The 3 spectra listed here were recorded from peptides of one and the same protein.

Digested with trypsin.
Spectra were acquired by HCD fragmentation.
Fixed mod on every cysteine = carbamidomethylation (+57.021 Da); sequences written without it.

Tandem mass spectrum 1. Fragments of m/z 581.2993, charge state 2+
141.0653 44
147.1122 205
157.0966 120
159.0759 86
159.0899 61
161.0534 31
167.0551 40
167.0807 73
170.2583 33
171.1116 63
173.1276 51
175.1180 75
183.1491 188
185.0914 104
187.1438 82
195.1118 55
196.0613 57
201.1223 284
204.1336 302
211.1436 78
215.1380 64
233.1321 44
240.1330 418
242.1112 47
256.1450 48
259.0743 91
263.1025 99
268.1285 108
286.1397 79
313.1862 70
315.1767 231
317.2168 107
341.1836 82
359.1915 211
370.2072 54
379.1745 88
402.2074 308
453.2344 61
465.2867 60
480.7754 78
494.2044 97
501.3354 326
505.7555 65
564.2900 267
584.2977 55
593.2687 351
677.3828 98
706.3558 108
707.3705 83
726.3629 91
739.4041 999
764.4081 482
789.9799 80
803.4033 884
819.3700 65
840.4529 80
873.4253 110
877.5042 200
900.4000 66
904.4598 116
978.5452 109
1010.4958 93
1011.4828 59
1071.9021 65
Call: GTVTPIVDM(ox)GR (confidence 0.99)
Marked peaks:
141.0653 44 b_2-H2O
147.1122 205 unassigned
157.0966 120 unassigned
159.0759 86 b_2
159.0899 61 unassigned
161.0534 31 unassigned
167.0551 40 unassigned
167.0807 73 unassigned
170.2583 33 unassigned
171.1116 63 unassigned
173.1276 51 unassigned
175.1180 75 y_1
183.1491 188 unassigned
185.0914 104 unassigned
187.1438 82 unassigned
195.1118 55 unassigned
196.0613 57 unassigned
201.1223 284 unassigned
204.1336 302 unassigned
211.1436 78 unassigned
215.1380 64 unassigned
233.1321 44 unassigned
240.1330 418 b_3-H2O
242.1112 47 unassigned
256.1450 48 unassigned
259.0743 91 unassigned
263.1025 99 unassigned
268.1285 108 unassigned
286.1397 79 unassigned
313.1862 70 unassigned
315.1767 231 y_3-CH4SO
317.2168 107 unassigned
341.1836 82 b_4-H2O
359.1915 211 b_4
370.2072 54 y_7-CH4SO^2+
379.1745 88 y_3
402.2074 308 y_7^2+
453.2344 61 unassigned
465.2867 60 unassigned
480.7754 78 unassigned
494.2044 97 y_4
501.3354 326 unassigned
505.7555 65 unassigned
564.2900 267 unassigned
584.2977 55 unassigned
593.2687 351 y_5
677.3828 98 unassigned
706.3558 108 y_6
707.3705 83 unassigned
726.3629 91 unassigned
739.4041 999 y_7-CH4SO
764.4081 482 unassigned
789.9799 80 unassigned
803.4033 884 y_7
819.3700 65 unassigned
840.4529 80 y_8-CH4SO
873.4253 110 unassigned
877.5042 200 unassigned
900.4000 66 unassigned
904.4598 116 y_8
978.5452 109 unassigned
1010.4958 93 unassigned
1011.4828 59 unassigned
1071.9021 65 unassigned
Looks chimeric with: SPTISITSGTAK/2 at m/z 581.82, with y_1 147.11, b_2 185.09, b_3 286.14, y_7 677.38, y_8 764.41, y_10 978.55

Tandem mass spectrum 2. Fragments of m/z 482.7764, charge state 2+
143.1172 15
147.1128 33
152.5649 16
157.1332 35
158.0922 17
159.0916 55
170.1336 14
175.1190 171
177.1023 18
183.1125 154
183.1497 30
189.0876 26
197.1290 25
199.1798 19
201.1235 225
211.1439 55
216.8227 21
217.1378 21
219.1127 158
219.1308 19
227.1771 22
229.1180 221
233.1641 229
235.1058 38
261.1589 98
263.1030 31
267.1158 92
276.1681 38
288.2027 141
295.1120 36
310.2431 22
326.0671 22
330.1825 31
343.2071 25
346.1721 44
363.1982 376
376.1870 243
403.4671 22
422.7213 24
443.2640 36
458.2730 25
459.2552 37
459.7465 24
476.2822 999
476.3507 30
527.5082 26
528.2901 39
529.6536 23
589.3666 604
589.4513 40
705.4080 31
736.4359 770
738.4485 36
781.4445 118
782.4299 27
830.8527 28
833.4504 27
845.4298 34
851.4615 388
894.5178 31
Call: LDFLLSTR (confidence 0.99)
Marked peaks:
143.1172 15 unassigned
147.1128 33 unassigned
152.5649 16 unassigned
157.1332 35 unassigned
158.0922 17 y_1-NH3
159.0916 55 unassigned
170.1336 14 unassigned
175.1190 171 y_1
177.1023 18 unassigned
183.1125 154 unassigned
183.1497 30 unassigned
189.0876 26 int(ST)
197.1290 25 unassigned
199.1798 19 int(LL-CO)
201.1235 225 a_2
211.1439 55 unassigned
216.8227 21 unassigned
217.1378 21 unassigned
219.1127 158 unassigned
219.1308 19 unassigned
227.1771 22 int(LL)
229.1180 221 b_2
233.1641 229 int(FL-CO)
235.1058 38 int(DF-CO)
261.1589 98 int(FL)
263.1030 31 int(DF)
267.1158 92 unassigned
276.1681 38 y_2
288.2027 141 unassigned
295.1120 36 unassigned
310.2431 22 unassigned
326.0671 22 unassigned
330.1825 31 unassigned
343.2071 25 unassigned
346.1721 44 y_3-NH3
363.1982 376 y_3
376.1870 243 b_3
403.4671 22 unassigned
422.7213 24 unassigned
443.2640 36 unassigned
458.2730 25 y_4-H2O
459.2552 37 y_4-NH3
459.7465 24 unassigned
476.2822 999 y_4
476.3507 30 unassigned
527.5082 26 unassigned
528.2901 39 unassigned
529.6536 23 unassigned
589.3666 604 y_5
589.4513 40 unassigned
705.4080 31 unassigned
736.4359 770 y_6
738.4485 36 unassigned
781.4445 118 unassigned
782.4299 27 unassigned
830.8527 28 unassigned
833.4504 27 y_7-H2O
845.4298 34 unassigned
851.4615 388 y_7
894.5178 31 unassigned

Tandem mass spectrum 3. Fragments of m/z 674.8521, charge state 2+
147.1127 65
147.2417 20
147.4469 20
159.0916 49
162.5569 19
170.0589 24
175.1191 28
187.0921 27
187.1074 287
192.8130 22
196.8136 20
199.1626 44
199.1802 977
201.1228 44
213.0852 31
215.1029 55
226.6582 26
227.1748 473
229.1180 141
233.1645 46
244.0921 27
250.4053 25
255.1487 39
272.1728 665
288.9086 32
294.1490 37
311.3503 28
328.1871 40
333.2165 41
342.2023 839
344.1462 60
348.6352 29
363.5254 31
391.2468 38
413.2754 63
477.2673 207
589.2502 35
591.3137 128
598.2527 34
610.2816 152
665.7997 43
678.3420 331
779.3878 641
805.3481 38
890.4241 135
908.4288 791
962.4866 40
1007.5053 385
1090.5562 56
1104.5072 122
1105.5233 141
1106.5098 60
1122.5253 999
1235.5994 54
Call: LLDVETSNSGSVK (confidence 0.99)
Marked peaks:
147.1127 65 y_1
147.2417 20 unassigned
147.4469 20 unassigned
159.0916 49 unassigned
162.5569 19 unassigned
170.0589 24 unassigned
175.1191 28 unassigned
187.0921 27 unassigned
187.1074 287 int(SV)
192.8130 22 unassigned
196.8136 20 unassigned
199.1626 44 unassigned
199.1802 977 a_2
201.1228 44 int(LD-CO)
213.0852 31 unassigned
215.1029 55 int(DV)
226.6582 26 unassigned
227.1748 473 b_2
229.1180 141 int(LD)
233.1645 46 unassigned
244.0921 27 unassigned
250.4053 25 unassigned
255.1487 39 unassigned
272.1728 665 unassigned
288.9086 32 unassigned
294.1490 37 unassigned
311.3503 28 unassigned
328.1871 40 int(LDV)
333.2165 41 y_3
342.2023 839 b_3
344.1462 60 int(DVE)
348.6352 29 unassigned
363.5254 31 unassigned
391.2468 38 unassigned
413.2754 63 unassigned
477.2673 207 y_5
589.2502 35 unassigned
591.3137 128 y_6
598.2527 34 unassigned
610.2816 152 unassigned
665.7997 43 unassigned
678.3420 331 y_7
779.3878 641 y_8
805.3481 38 unassigned
890.4241 135 y_9-H2O
908.4288 791 y_9
962.4866 40 unassigned
1007.5053 385 y_10
1090.5562 56 unassigned
1104.5072 122 y_11-H2O
1105.5233 141 unassigned
1106.5098 60 unassigned
1122.5253 999 y_11
1235.5994 54 y_12

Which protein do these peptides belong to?
CheW2 protein (cheW2, Q6MJF0, Bdellovibrio bacteriovorus).

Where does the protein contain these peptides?
GTVTPIVDMGR (55-65), LLDVETSNSGSVK (66-78), LDFLLSTR (347-354).

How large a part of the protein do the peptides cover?
The peptides include 32 of the 491 residues of the protein (7%).